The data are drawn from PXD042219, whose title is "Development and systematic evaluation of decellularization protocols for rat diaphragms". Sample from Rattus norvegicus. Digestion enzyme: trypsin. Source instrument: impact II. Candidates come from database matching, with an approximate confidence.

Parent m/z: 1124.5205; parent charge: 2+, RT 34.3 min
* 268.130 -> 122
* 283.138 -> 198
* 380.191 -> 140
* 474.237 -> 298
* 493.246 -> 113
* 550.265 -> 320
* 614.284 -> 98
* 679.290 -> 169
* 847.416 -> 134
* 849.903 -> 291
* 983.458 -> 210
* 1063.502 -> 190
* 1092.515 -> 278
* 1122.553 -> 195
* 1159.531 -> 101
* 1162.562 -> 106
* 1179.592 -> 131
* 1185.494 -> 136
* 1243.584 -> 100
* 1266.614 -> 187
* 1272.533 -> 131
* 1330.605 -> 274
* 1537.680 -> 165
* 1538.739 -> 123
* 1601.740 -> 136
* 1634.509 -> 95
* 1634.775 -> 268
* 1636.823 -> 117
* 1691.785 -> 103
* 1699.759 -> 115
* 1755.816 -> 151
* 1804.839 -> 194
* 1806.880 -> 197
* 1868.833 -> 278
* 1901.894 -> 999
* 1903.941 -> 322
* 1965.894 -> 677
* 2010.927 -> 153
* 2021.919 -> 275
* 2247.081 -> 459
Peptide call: GPAGPP[Oxidation]GPP[Oxidation]GTSGPP[Oxidation]GLQGM[Oxidation]P[Oxidation]GER - very weak or GPAGPP[Oxidation]GPP[Oxidation]GTSGP[Oxidation]P[Oxidation]GLQGMP[Oxidation]GER - very weak
Precursor neutral mass: 2247.026 Da
Peaks accounted for for the first candidate: 474.24 [y4]; 1243.58 [y12]; 1330.61 [y13]; 1601.74 [y16]; 849.90 [y17²⁺]; 1755.82 [y18]; 1868.83 [y19]; 1965.89 [y20]; 983.46 [y20²⁺]; 283.14 [b4]; 380.19 [b5]; 493.25 [b6]; 550.27 [b7]; 1159.53 [b14]; 1122.55 [y11-CH4SO]; 1266.61 [y13-CH4SO]; 268.13 [GPP[Oxidation] internal]